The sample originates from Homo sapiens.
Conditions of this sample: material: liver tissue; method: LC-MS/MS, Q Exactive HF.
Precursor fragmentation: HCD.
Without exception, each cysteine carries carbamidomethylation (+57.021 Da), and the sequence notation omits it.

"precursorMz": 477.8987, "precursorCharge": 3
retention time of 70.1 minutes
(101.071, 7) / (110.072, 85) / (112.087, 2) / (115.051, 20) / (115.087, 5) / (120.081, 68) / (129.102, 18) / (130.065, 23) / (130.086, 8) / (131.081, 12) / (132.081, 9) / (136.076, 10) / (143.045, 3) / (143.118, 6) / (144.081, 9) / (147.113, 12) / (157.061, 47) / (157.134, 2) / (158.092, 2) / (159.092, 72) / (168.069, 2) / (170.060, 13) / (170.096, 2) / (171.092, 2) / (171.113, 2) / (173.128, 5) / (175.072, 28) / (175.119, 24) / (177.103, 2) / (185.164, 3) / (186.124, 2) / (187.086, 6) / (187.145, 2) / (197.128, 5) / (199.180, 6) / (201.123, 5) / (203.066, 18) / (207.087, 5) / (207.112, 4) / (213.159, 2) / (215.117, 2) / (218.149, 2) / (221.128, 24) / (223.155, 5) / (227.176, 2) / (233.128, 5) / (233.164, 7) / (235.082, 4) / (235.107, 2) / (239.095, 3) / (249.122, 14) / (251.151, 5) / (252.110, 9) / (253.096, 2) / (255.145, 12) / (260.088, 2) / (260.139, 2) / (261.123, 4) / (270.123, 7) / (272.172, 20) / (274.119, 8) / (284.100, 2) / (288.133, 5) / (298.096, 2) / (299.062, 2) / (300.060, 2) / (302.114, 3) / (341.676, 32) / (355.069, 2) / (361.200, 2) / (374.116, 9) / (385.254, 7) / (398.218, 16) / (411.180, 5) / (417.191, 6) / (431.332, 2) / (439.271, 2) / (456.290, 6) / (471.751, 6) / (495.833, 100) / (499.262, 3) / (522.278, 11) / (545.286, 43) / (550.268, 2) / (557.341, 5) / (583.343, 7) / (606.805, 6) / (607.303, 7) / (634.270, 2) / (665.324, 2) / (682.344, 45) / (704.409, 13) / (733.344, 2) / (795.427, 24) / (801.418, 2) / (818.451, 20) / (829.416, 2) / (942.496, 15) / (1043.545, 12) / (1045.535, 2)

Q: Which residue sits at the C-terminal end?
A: Arginine (R).

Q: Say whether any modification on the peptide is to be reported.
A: Nope.

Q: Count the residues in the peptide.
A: A total of 11 residues.

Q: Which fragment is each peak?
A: 175.119 -> y1, 272.172 -> y2, 385.254 -> y3, 545.286 -> y4, 682.344 -> y5, 341.676 -> y5 2+, 795.427 -> y6, 398.218 -> y6 2+, 942.496 -> y7, 471.751 -> y7 2+, 1043.545 -> y8, 522.278 -> y8 2+, 203.066 -> b2, 158.092 -> y1-NH3, 255.145 -> y2-NH3, 665.324 -> y5-NH3, 606.805 -> y9-NH3 2+, 175.072 -> a2, 221.128 -> int. TF-CO, 223.155 -> int. LH-CO, 249.122 -> int. TF, 251.151 -> int. LH, 260.139 -> int. WT-CO, 270.123 -> int. WT-H2O, 274.119 -> int. CL, 288.133 -> int. WT, 298.096 -> int. HC, 302.114 -> int. DW, 411.180 -> int. LHC, 499.262 -> int. TFLH, 110.072 -> immonium H, 112.087 -> immonium R-NH3, 120.081 -> immonium F, 159.092 -> immonium W, 607.303 -> y9-NH3 2+ 13C

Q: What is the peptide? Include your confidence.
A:
  SDWTFLHCLPR 99%

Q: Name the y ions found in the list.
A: y1, y2, y3, y4, y5, y6, y7 and y8.

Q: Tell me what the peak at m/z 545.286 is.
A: What appears at m/z 545.286 is y4, namely the last 4 residues (CLPR), charge 1+.

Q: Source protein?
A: Ornithine transcarbamylase, mitochondrial (OTC, P00480), residues 296 to 306.